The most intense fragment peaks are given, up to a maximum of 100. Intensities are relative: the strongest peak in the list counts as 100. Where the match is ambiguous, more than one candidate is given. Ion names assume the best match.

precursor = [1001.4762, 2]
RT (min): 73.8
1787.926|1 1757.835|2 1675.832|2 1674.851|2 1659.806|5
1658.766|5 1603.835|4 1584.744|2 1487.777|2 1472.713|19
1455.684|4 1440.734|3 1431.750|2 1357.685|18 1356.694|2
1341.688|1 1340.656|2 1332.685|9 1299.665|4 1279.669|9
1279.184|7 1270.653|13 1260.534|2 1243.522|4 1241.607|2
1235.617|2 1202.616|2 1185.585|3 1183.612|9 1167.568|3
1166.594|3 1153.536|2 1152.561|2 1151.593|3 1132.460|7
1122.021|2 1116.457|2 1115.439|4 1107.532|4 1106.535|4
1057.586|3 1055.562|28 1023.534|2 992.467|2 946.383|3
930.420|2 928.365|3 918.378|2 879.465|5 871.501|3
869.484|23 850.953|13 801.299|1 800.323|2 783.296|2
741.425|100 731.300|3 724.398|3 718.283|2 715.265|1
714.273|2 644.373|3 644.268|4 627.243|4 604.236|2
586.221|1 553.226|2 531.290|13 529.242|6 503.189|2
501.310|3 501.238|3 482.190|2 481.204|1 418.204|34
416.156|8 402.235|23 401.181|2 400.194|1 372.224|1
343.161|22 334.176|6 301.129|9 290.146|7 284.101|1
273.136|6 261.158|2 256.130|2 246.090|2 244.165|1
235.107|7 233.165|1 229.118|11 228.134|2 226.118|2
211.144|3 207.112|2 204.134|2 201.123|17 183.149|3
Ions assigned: 741.425 -> y6, 418.204 -> y3, 1055.562 -> y8, 869.484 -> y7, 343.161 -> b3, 1472.713 -> y12, 1357.685 -> y11, 201.123 -> a2, 1270.653 -> y10, 531.290 -> y4, 229.118 -> b2, 301.129 -> int. NW, 1183.612 -> y9, 416.156 -> int. NWD, 290.146 -> y2, 1132.460 -> b9, 529.242 -> b4, 273.136 -> int. NW-28, 644.268 -> b5, 1115.439 -> b9-17, 627.243 -> b5-17, 1455.684 -> y12-17, 731.300 -> b6, 1166.594 -> y9-17, 946.383 -> b8, 183.149 -> int. PL-28, 644.373 -> y5, 724.398 -> y6-17, 211.144 -> int. PL, 228.134 -> int. IN, 1260.534 -> b10, 714.273 -> b6-17, 503.189 -> int. NWDS, 226.118 -> int. QP, 1340.656 -> y11-17, 401.181 -> y3-17, 992.467 -> p-17^2, 800.323 -> b7-18, 801.299 -> b7-17, 400.194 -> y3-18
Top hit: DINWDSSQWQPLIQDR at M+1
Posterior probability: 0.90
Other contenders: n/a
Calculated monoisotopic mass: 1999.9388 Da
Matched intensity: 67%
From protein: Regulator of nonsense transcripts 1 (UPF1, Q92900)
Position in protein: 221-236
Organism: Homo sapiens
Residues whose order the peaks leave open: D1-I2, D15-R16

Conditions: The sample derives from Homo sapiens. Sample conditions: material: cell lysate tryptic digest; method: 1D RP UHPLC-MS/MS, 90 min gradient. The proteins had been digested by trypsin. Ion dissociation was performed by HCD.